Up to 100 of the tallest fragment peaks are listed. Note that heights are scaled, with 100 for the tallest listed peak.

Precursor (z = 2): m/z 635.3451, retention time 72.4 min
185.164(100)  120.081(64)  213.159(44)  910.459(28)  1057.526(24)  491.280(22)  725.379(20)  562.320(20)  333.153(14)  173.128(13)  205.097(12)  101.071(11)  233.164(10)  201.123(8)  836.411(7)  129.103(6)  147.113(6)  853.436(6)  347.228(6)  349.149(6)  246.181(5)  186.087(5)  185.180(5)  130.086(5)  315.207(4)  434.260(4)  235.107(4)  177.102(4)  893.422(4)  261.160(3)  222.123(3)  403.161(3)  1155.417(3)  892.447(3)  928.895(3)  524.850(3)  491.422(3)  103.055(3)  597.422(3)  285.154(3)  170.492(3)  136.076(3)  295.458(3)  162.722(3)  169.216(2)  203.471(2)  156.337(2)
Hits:
1. VLFGQYAGSTVK (prob. 99%)
PTMs: none
Molecular formula: C59H92N14O17
Monoisotopic mass: 1268.6765 Da
Share of listed intensity explained: 89%
Backbone bonds with an ion: 10 of 11
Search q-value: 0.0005
Stretches of unproven order: V1-L2
Peak annotations:
y1+ +K: 147.11
y2+ +V: 246.18
y3+ +T: 347.23
y4+ +S: 434.26
y5+ +G: 491.28
y6+ +A: 562.32
y7+ +Y: 725.38
y8+ +Q: 853.44
y9+ +G: 910.46
y10+ +F: 1057.53
b2+ +VL: 213.16
y1-H2O+: 129.10
y1-NH3+: 130.09
y8-NH3+: 836.41
y9-H2O+: 892.45
a2+: 185.16
internal TV-CO: 173.13
internal FG-CO: 177.10
internal GQ: 186.09
internal TV: 201.12
internal FG: 205.10
internal LF-CO: 233.16
internal YA: 235.11
internal LF: 261.16
internal FGQ: 333.15
internal GQY: 349.15
imm. Q: 101.07
imm. F: 120.08
imm. Y: 136.08

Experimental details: The protein sample was treated with trypsin for digestion. MS/MS on Q Exactive, fragmentation by HCD.